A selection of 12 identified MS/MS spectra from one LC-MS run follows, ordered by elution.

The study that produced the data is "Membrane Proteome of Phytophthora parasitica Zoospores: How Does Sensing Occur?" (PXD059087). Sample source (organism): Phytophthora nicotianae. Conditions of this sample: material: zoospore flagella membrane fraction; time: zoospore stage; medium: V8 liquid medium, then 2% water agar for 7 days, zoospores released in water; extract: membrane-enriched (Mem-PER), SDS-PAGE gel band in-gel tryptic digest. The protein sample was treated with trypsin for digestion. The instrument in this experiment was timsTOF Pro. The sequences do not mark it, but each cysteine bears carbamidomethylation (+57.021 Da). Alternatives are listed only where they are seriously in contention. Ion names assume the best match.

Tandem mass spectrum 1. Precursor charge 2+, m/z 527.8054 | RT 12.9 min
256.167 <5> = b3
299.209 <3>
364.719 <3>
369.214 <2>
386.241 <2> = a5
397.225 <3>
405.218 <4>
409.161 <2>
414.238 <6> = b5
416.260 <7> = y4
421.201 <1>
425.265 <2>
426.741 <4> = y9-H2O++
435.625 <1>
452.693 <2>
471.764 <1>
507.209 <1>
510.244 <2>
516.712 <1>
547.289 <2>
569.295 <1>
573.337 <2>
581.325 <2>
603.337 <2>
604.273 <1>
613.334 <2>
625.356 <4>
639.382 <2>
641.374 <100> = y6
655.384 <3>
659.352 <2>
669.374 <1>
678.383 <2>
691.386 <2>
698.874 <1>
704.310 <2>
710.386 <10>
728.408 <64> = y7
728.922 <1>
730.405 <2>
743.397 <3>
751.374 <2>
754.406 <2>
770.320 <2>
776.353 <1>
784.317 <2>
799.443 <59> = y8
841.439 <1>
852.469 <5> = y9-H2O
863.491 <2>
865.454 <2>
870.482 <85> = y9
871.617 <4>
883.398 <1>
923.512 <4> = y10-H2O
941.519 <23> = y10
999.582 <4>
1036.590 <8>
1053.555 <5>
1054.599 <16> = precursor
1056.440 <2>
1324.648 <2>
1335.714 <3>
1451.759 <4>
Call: LAAASPQGALR
Conf.: high, 99%
Order not shown by the fragments: P6-Q7, G8-R11

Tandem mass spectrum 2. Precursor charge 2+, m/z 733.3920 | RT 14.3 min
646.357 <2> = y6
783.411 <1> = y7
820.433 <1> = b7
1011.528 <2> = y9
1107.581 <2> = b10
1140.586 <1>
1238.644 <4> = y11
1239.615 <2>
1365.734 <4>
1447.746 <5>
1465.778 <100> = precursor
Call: VQVQDLHSVTPSR
Conf.: fairly high, 90%
Order not shown by the fragments: V1-Q2, V3-Q4, D5-L6, S8-T10, P11-R13

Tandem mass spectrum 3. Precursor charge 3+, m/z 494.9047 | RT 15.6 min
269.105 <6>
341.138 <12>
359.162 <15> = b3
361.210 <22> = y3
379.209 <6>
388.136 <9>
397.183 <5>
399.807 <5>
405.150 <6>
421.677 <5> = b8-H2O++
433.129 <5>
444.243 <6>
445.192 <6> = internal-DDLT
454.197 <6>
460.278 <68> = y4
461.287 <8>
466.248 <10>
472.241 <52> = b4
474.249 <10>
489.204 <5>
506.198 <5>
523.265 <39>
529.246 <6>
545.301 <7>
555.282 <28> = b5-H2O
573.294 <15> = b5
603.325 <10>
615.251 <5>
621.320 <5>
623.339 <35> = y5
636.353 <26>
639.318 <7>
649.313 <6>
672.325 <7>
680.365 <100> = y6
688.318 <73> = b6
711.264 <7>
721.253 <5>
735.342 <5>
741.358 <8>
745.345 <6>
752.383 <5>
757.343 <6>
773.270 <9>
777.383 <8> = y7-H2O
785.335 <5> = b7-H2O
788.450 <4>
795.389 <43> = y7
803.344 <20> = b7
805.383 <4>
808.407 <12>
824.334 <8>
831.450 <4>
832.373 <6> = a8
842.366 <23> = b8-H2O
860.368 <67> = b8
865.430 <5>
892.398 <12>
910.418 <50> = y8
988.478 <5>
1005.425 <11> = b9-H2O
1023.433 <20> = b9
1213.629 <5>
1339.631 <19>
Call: KDDLTDDGYVVDK
Conf.: high, 99%
Order not shown by the fragments: K1-D3, V11-K13

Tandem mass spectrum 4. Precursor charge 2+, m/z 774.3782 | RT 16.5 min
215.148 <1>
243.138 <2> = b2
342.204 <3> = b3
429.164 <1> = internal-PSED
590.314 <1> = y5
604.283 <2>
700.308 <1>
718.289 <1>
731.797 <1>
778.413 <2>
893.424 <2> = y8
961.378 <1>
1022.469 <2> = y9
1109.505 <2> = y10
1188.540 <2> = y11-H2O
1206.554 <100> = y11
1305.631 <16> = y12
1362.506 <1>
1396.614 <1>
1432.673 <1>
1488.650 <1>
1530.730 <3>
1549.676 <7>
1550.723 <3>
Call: ELVPSEDSTTQDVK
Conf.: fairly high, 90%
Order not shown by the fragments: E1-L2, D7-T9, T10-K14

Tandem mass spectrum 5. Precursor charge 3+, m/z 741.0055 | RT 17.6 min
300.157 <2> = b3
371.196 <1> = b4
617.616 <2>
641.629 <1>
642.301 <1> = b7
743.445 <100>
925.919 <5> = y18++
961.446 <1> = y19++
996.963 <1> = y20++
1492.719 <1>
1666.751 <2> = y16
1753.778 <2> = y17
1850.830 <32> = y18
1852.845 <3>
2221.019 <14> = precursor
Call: LDAAPSSSSPTTSSMHVEMASK
Conf.: fairly high, 90%
Order not shown by the fragments: L1-D2, S8-K22

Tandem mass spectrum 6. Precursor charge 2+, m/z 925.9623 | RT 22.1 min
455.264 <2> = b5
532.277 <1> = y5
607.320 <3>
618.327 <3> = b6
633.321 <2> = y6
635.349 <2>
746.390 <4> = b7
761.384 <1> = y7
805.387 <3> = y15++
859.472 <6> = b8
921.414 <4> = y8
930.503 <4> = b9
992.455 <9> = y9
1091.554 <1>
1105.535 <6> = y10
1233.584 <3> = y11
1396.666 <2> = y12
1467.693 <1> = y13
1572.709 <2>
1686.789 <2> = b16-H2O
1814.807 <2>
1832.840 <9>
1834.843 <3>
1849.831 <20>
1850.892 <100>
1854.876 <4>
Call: LQAAAYQIACQTNVDGK
Conf.: high, 99%
Order not shown by the fragments: L1-Q2, N13-K17

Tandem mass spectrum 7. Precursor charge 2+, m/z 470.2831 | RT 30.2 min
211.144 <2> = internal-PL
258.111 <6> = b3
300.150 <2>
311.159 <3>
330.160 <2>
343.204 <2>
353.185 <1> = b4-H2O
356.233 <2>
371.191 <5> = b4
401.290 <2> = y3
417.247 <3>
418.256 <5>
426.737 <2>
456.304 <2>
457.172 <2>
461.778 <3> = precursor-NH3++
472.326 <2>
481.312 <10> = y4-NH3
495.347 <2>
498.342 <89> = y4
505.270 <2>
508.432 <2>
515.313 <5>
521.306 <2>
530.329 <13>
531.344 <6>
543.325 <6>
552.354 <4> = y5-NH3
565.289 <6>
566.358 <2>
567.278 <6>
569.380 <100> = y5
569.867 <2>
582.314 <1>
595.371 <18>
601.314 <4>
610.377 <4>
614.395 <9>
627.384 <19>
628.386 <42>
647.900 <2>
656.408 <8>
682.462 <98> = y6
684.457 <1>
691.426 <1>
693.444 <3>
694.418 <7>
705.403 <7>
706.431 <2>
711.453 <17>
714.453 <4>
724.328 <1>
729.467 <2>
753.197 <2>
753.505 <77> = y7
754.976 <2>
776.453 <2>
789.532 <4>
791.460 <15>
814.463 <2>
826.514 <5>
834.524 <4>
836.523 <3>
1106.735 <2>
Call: DAALAPLLR
Conf.: high, 99%
Order not shown by the fragments: D1-A2, L7-R9

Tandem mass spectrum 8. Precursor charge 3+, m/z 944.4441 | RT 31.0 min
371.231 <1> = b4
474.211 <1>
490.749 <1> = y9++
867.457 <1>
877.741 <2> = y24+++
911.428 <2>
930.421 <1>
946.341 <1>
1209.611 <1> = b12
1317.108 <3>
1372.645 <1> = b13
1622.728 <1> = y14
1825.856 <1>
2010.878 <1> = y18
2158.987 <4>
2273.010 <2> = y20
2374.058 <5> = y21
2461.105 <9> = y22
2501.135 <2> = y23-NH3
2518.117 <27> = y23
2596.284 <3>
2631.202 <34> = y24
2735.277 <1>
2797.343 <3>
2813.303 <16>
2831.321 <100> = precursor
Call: VTIGSTDFSTSIYSYNDNPGDLAHEK
Conf.: fairly high, 90%
Order not shown by the fragments: V1-T2, D7-F8, S9-I12, S14-D17, N18-K26

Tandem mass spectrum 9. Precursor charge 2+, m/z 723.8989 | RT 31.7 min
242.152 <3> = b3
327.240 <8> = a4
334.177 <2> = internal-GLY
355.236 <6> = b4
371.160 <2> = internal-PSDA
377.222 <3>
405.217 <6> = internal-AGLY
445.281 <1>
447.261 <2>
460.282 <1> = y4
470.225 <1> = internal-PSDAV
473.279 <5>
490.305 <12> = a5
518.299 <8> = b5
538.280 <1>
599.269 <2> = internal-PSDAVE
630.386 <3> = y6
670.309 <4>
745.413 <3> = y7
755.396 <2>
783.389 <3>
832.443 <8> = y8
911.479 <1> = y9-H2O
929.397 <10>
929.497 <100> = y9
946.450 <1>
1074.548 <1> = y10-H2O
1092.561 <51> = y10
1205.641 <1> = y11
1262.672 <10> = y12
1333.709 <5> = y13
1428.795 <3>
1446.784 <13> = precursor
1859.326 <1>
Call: LAGLYPSDAVEALK
Conf.: high, 99%
Order not shown by the fragments: A9-V10, E11-K14

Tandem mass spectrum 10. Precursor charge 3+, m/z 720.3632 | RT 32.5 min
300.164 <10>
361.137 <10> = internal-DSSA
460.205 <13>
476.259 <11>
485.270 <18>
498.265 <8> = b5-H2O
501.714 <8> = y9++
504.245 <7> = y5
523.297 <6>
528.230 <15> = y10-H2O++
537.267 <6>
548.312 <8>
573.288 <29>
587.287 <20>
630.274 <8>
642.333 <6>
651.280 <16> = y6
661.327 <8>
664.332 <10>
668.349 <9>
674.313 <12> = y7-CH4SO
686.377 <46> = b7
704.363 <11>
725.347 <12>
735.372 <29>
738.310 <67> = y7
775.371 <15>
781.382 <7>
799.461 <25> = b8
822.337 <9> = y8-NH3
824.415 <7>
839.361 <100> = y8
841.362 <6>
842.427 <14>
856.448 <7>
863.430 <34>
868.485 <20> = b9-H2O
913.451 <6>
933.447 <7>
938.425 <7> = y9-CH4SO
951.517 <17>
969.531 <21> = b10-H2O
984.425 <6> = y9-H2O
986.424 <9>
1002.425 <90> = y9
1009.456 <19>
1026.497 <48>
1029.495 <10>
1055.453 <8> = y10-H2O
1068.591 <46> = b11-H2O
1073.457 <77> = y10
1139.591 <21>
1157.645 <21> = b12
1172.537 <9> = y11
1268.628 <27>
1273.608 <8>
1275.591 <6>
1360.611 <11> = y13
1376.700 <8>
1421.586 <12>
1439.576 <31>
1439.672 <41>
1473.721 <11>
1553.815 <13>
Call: LIDSSAVLSTVAYTSM[Oxidation]QDGGK
Conf.: fairly high, 90%
Order not shown by the fragments: L1-V7, S9-T10, Q17-K21
Likely co-fragmented peptide: VAELYQAMESLGK [z=2] - y6 664.33, b6 704.36, y7 735.37, y8 863.43, y9 1026.50, y11 1268.63

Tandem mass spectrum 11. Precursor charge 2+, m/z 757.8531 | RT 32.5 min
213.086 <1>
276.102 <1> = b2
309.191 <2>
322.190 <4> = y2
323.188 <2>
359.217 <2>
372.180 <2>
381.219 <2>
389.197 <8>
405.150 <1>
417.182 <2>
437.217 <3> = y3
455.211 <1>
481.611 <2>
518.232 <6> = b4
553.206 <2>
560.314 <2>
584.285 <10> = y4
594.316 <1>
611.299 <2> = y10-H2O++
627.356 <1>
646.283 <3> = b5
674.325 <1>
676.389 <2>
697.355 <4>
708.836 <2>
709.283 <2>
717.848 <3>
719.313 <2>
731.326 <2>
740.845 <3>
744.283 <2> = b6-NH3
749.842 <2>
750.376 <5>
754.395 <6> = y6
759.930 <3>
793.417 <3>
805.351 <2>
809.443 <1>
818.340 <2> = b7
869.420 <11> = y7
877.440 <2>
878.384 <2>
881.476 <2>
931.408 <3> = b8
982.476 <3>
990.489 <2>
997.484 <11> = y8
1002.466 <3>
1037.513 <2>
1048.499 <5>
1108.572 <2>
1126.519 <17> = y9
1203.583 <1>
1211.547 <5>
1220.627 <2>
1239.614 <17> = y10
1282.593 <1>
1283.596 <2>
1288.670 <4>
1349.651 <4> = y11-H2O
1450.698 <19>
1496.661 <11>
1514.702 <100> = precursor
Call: M[Oxidation]QLEQDGLFDFR
Conf.: high, 99%
Order not shown by the fragments: M1-Q2, F11-R12

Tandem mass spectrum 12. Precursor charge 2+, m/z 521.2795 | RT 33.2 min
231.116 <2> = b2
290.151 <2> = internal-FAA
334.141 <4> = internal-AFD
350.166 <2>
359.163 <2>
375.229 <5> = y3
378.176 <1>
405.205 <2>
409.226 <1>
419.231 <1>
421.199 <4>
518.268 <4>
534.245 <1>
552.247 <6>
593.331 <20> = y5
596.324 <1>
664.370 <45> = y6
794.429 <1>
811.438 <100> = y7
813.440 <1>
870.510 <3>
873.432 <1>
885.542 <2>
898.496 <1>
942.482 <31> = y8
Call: VMFAAFDIK
Conf.: high, 99%
Order not shown by the fragments: A5-F6, D7-K9